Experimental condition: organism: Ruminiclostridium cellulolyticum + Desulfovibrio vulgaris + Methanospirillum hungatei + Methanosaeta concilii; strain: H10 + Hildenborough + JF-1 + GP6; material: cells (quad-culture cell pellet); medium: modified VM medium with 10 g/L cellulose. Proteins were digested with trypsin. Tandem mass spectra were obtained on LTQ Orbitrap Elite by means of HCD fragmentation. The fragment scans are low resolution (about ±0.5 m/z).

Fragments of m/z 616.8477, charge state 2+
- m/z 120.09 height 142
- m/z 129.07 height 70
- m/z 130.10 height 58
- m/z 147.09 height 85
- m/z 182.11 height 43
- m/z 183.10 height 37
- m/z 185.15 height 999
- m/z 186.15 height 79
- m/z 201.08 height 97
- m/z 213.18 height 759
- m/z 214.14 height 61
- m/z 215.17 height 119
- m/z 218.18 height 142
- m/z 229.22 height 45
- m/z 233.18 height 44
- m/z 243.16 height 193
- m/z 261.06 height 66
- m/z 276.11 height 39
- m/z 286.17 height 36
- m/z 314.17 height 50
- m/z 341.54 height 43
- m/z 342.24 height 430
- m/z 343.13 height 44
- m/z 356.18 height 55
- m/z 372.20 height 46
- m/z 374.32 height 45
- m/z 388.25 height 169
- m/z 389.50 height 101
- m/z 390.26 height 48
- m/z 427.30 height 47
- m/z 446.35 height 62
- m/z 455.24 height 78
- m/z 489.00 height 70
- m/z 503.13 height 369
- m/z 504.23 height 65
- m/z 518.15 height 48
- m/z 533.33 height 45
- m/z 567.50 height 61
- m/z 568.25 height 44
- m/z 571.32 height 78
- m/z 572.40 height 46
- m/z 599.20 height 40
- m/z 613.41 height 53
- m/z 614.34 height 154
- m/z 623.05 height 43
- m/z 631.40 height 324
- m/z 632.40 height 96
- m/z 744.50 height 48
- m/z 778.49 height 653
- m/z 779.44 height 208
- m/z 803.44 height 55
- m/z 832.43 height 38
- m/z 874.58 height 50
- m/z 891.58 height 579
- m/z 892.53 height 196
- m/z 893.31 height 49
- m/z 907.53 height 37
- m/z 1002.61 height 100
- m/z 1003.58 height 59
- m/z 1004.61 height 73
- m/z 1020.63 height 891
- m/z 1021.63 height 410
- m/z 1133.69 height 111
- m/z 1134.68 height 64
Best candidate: VLELFQDGIAK
Certainty: near certain, 99%
Close rivals: none found
Calculated mass: 1231.6812 Da | Share of listed intensity explained: 80% | Backbone bonds with an ion: 9 of 10 | Taxon: Ruminiclostridium cellulolyticum | Neutral mass: 1231.681 Da | Residues the ladder does not order: G8-I9
Ions assigned: imm. F 120.09, y1-H2O 129.07, y1 147.09, a2 185.15, y2-NH3 201.08, b2 213.18, y2 218.18, y5-H2O++ 243.16, b3 342.24, y4 388.25, a4 427.30, y8++ 446.35, b4 455.24, y5 503.13, y5 M+1 504.23, y10++ 567.50, y6-H2O 613.41, y6-NH3 614.34, y6 631.40, y6 M+1 632.40, y7 778.49, y7 M+1 779.44, y8 891.58, y8 M+1 892.53, y9-H2O 1002.61, y9 1020.63, y9 M+1 1021.63, y10 1133.69, y10 M+1 1134.68